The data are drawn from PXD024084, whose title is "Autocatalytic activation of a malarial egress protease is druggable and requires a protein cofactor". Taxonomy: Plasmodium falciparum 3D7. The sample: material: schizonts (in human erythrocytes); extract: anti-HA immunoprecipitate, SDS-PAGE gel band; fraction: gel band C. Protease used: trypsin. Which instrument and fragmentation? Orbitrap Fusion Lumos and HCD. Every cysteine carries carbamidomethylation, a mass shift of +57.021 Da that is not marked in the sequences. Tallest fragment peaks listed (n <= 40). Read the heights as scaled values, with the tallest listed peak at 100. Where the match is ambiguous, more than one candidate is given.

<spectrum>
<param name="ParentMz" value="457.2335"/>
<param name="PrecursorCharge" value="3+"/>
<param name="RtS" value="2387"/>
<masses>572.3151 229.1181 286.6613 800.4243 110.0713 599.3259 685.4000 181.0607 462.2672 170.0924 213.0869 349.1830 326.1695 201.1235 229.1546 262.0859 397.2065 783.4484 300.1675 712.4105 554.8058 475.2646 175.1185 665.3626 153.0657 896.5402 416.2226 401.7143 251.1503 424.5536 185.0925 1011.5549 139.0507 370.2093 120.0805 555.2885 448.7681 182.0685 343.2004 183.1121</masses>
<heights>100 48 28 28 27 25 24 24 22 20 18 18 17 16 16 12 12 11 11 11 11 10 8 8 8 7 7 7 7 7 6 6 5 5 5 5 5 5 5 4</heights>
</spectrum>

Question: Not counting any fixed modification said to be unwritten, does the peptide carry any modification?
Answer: Yes: oxidation on M2.

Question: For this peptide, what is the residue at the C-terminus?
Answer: Arginine (R)

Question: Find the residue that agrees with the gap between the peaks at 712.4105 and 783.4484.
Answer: Measured gap 71.0379 versus residue mass 71.0371: a match to alanine (A).

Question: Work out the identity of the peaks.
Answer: 175.1185 -> y1 | 349.1830 -> y3 | 462.2672 -> y4 | 599.3259 -> y5 | 300.1675 -> y5++ | 712.4105 -> y6 | 783.4484 -> y7 | 896.5402 -> y8 | 448.7681 -> y8++ | 1011.5549 -> y9 | 554.8058 -> y10++ | 370.2093 -> y10+++ | 262.0859 -> b2 | 326.1695 -> int PDL | 397.2065 -> int PDLA | 110.0713 -> Imm-H

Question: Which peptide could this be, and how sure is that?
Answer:
1) NM[+15.9949]PDLAIHISSR 0.99